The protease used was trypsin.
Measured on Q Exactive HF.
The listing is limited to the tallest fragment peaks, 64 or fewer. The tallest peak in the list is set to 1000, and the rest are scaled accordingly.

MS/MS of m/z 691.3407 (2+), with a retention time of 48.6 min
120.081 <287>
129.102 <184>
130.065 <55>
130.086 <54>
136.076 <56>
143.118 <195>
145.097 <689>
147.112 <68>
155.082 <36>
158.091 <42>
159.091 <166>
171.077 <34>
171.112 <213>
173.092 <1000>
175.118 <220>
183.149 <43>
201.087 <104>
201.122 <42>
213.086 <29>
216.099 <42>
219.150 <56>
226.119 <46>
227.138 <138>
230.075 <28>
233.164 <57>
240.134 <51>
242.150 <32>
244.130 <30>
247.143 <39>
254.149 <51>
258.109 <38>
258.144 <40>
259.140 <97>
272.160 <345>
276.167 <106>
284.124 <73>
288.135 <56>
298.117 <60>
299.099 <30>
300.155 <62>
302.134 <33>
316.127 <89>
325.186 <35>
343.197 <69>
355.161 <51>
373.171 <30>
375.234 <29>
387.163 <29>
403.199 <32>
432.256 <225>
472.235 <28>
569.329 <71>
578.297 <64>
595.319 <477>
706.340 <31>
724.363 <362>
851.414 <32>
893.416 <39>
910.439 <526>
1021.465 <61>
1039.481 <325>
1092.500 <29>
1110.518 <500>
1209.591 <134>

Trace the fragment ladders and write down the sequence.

Precursor (2+) at m/z 691.3407: neutral mass 1380.667 Da.

From the C-terminus, the y series, with water plus one proton (19.018) as its origin:
y1 175.118: +156.100 = R
y2 276.167: +101.049 = T
y3 375.234: +99.067 = V
y4 432.256: +57.022 = G
y5 595.319: +163.063 = Y
y6 724.363: +129.044 = E
y7 910.439: +186.076 = W
y8 1039.481: +129.042 = E
y9 1110.518: +71.037 = A
y10 1209.591: +99.073 = V
Gap from the last y ion to MH+: 172.08 = tentatively A + T, order unknown

The b series is read from the N-terminus and starts from a proton (1.007):
b2 173.092: +172.085 = tentatively A + T, order unknown
b3 272.160: +99.068 = V
b4 343.197: +71.037 = A
b5 472.235: +129.038 = E

Combined: [172.085 Da]VAEWEYGVTR. These steps give only the mass of each gap.

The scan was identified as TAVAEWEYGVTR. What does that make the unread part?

Gap 172.085 -> TA (172.085)
The peptide's calculated mass is 1380.667 Da.

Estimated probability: 99%
Peak identities:
m/z 136.076: Y immonium
m/z 143.118: internal-AV-CO
m/z 145.097: a2+
m/z 155.082: b2-H2O+
m/z 158.091: y1-NH3+
m/z 159.091: W immonium
m/z 171.112: internal-AV
m/z 173.092: b2+
m/z 175.118: y1+
m/z 201.087: internal-AE
m/z 201.122: internal-VT
m/z 240.134: internal-GVT-H2O
m/z 242.150: internal-AVA
m/z 254.149: b3-H2O+
m/z 258.144: internal-GVT
m/z 259.140: y2-NH3+
m/z 272.160: b3+
m/z 276.167: y2+
m/z 288.135: internal-EW-CO
m/z 298.117: internal-EW-H2O
m/z 300.155: internal-VAE
m/z 316.127: internal-EW
m/z 325.186: b4-H2O+
m/z 343.197: b4+
m/z 375.234: y3+
m/z 387.163: internal-AEW
m/z 432.256: y4+
m/z 472.235: b5+
m/z 578.297: y5-NH3+
m/z 595.319: y5+
m/z 724.363: y6+
m/z 893.416: y7-NH3+
m/z 910.439: y7+
m/z 1021.465: y8-H2O+
m/z 1039.481: y8+
m/z 1092.500: y9-H2O+
m/z 1110.518: y9+
m/z 1209.591: y10+